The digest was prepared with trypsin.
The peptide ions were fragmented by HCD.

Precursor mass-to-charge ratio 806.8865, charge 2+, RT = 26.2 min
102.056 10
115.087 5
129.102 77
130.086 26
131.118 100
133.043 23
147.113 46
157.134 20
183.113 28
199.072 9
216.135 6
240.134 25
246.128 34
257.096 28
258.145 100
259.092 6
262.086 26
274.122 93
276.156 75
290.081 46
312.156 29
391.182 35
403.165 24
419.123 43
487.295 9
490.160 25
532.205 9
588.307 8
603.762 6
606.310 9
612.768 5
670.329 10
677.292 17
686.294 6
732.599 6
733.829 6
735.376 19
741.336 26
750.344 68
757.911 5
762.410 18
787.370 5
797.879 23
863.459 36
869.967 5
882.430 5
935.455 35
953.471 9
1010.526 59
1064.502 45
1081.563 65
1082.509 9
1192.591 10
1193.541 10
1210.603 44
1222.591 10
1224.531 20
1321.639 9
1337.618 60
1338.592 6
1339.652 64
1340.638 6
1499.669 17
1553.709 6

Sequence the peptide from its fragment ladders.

Neutral precursor mass: 1611.758 Da, from m/z 806.8865 at charge 2+.

Series: y; read from: C-terminus; start: water plus a proton (19.018):
y1 147.113: +128.095 = K
y2 276.156: +129.043 = E
y3 391.182: +115.026 = D
y5 606.310: +215.128 = possibly K + S
y6 762.410: +156.100 = R
y7 863.459: +101.049 = T
y8 1010.526: +147.067 = F
y9 1081.563: +71.037 = A
y10 1210.603: +129.040 = E
y11 1339.652: +129.049 = E
y12 1499.669: +160.017 = C(+57.02)
From: last y ion; to: whole peptide (MH+); difference: 113.10 = L/I

b ions read from the N-terminal end; the starting point is a proton (1.007):
b2 274.122: +273.115 = possibly C(+57.02) + L/I, or S + W
b3 403.165: +129.043 = E
b4 532.205: +129.040 = E
b? 1222.591: +690.386 = an unresolved gap
b? 1337.618: +115.027 = D
Going from the last b ion to the whole peptide (MH+ minus water): 257.14 = possibly E + K, or R + T

What the steps support is LC[Carbamidomethyl]EEAFTR[215.128]DEK; they leave the rest open. Any L could be I.

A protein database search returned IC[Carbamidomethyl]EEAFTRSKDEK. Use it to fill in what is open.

Gap 215.128 -> SK (215.127)
The peptide's calculated mass is 1611.756 Da.

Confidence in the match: firm
Annotated peaks: immonium E 102.056 | y1-H2O 129.102 | y1-NH3 130.086 | immonium C(cam) 133.043 | y1 147.113 | SK internal 216.135 | a2 246.128 | y2-H2O 258.145 | EE internal 259.092 | C[Carbamidomethyl]E-CO internal 262.086 | b2 274.122 | y2 276.156 | C[Carbamidomethyl]E internal 290.081 | y3 391.182 | b3 403.165 | C[Carbamidomethyl]EE internal 419.123 | C[Carbamidomethyl]EEA internal 490.160 | b4 532.205 | y5 606.310 | y11²⁺ 670.329 | b12²⁺ 733.829 | y12-H2O²⁺ 741.336 | y12²⁺ 750.344 | y6 762.410 | parent-H2O²⁺ 797.879 | y7 863.459 | y8 1010.526 | y9 1081.563 | y10-H2O 1192.591 | y10 1210.603 | b10 1222.591 | y11-H2O 1321.639 | b11 1337.618 | y11 1339.652 | y12 1499.669